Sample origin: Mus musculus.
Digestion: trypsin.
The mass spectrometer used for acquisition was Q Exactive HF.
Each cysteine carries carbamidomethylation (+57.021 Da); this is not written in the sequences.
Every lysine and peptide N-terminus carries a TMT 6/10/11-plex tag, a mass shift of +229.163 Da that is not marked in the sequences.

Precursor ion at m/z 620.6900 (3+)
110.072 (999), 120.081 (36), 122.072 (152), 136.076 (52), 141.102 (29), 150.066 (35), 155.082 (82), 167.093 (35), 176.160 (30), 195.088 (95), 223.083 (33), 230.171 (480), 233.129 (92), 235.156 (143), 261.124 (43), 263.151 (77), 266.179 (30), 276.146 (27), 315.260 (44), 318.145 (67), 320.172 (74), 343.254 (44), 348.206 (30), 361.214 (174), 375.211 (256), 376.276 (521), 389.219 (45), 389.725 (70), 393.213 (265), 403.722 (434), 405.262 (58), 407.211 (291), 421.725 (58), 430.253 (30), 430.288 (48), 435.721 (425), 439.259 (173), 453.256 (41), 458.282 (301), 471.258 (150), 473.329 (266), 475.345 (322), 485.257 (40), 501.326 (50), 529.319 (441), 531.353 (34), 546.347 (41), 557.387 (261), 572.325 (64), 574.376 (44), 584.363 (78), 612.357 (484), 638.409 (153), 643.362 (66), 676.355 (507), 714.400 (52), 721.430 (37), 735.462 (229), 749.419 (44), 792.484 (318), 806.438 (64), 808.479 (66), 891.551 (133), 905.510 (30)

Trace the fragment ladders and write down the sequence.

Taking the precursor at m/z 620.6900 with its charge of 3+, we get a neutral mass of 1859.048 Da.

y series, read from the C-terminus, beginning at water plus a proton (19.018):
y1 376.276: +357.258 = K(+229.16)
y2 475.345: +99.069 = V
y3 638.409: +163.064 = Y
y4 735.462: +97.053 = P
y5 792.484: +57.022 = G
y6 891.551: +99.067 = V
What remains between the final y ion and the whole peptide (MH+)? 968.50 = an unresolved gap

b ladder, read from the N-terminal end, beginning with a proton (1.007):
b1 343.254: +342.247 = L/I with the terminal +229.16
b2 458.282: +115.028 = D
b3 529.319: +71.037 = A
b4 676.355: +147.036 = M(+15.99)

The complement of y 891.551 lies 293.16 from b 676.355: a gap that may be H + R (this step gives no order)

Result: LDAM(+15.99)<gap 293.16>VGPYVK, incomplete where a mass is shown. L stands for leucine or isoleucine, which have the same mass.

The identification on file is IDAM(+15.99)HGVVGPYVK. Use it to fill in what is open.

- HGV: calculated 293.149, observed 293.16
Its calculated mass is 1859.038 Da, and the precursor gives 1859.048.

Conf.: confident, 99%
Peak assignments: Imm-H = 110.072, y1 = 376.276, b4 = 676.355, b4-CH4SO = 612.357, whole tag = 230.171, b3 = 529.319, b6^2+ = 435.721, y2 = 475.345, y5 = 792.484, b2 = 458.282, b5^2+ = 407.211, y4 = 735.462, y3 = 638.409, y6 = 891.551, internal HG = 195.088, internal PY-CO = 233.129, internal GP = 155.082, internal GPY = 318.145, b6-CH4SO = 806.438, Imm-Y = 136.076, a3 = 501.326, a2 = 430.288, a1 = 315.260, b5-CH4SO = 749.419, b1 = 343.254, internal PY = 261.124, b7^2+ = 485.257, internal HG-CO = 167.093, b7-CH4SO = 905.510